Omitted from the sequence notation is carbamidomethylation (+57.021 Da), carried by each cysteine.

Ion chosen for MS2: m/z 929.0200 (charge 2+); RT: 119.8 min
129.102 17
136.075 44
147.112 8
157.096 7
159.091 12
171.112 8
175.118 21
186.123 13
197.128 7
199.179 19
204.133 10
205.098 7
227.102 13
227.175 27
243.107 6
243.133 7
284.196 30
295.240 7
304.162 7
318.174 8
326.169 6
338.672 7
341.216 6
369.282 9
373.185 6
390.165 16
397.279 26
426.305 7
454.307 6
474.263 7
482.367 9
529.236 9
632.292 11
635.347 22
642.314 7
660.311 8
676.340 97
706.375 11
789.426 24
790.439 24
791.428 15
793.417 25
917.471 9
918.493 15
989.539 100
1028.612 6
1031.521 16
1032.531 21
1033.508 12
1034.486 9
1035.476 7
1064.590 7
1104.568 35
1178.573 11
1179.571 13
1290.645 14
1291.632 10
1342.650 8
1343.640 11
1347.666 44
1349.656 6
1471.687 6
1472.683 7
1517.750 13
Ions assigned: 989.539 = y11 | 1347.666 = y14 | 1104.568 = y12 | 284.196 = LIG internal | 227.175 = b2 | 397.279 = b4 | 793.417 = y9 | 635.347 = y7 | 199.179 = a2 | 129.102 = y1-H2O | 1290.645 = y13 | 186.123 = y2-H2O | 159.091 = Imm-W | 204.133 = y2 | 369.282 = a4 | 147.112 = y1 | 243.107 = AGGG internal | 341.216 = IGLG internal
Sequences that fit:
1. LLIGLGWDPVSAGGGFLGK, probability 99%
Elemental formula: C88H137N21O23 | Explained intensity: 42% | Species: Bacillus atrophaeus | Neutral mass: 1856.025 Da | Order taken from the database: I3-G4, P9-V10, S11-A12, G13-L17

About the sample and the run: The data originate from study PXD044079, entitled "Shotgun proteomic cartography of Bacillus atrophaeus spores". The sample was sourced from Bacillus atrophaeus ATCC 9372. Experimental condition: strain: ATCC 9372; material: spores; extract: SDS-PAGE single band, trypsin digest. Protease for the digest: trypsin. Spectrometer: Q Exactive HF.